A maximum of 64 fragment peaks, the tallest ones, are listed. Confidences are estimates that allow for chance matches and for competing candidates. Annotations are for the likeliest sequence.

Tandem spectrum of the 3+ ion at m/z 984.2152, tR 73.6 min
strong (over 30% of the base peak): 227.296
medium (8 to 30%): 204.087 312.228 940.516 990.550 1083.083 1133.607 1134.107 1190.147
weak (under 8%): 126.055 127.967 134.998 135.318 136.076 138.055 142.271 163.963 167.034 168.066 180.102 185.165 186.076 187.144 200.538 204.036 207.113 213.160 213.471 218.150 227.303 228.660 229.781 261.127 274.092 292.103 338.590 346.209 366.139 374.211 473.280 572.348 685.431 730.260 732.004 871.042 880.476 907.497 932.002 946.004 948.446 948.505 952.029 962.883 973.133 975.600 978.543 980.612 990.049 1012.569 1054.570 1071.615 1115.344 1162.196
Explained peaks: 218.150 (y2 +AK), 346.209 (y3 +Q), 940.516 (y16^2), 990.049 (y17^2 +V), 1054.570 (y18^2 +E), 1083.083 (y19^2 +G), 1133.607 (y20^2 +T), 880.476 (y23^3 +LM[+15.9949]L), 213.160 (b2 +IV), 312.228 (b3 +V), 572.348 (b5 +LM[+15.9949]), 685.431 (b6 +L), 1071.615 (b10), 932.002 (y16-NH3^2), 185.165 (a2), 962.883 (parent-CH4SO^3), 978.543 (parent-NH3^3), 374.211 (int(LM[+15.9949]L)), 473.280 (int(VLM[+15.9949]L)), 990.550 (y17^2 iso1), 1134.107 (y20^2 iso1)
Possible identities: {"IVVLM[+15.9949]LTGEVPEQQLEEAQRVILQAK": 0.90}
Monoisotopic mass: 2949.6209 Da
Backbone bonds with an ion: 10 of 25
Protein: Collagen alpha-3(VI) chain (COL6A3, P12111)
Observed mass: 2949.624 Da

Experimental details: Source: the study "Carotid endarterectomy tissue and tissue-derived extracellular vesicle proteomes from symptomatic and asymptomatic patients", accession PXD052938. Sample from Homo sapiens. Enzymatic digestion was performed using trypsin. Acquisition details: instrument Orbitrap Exploris 480, fragmentation HCD.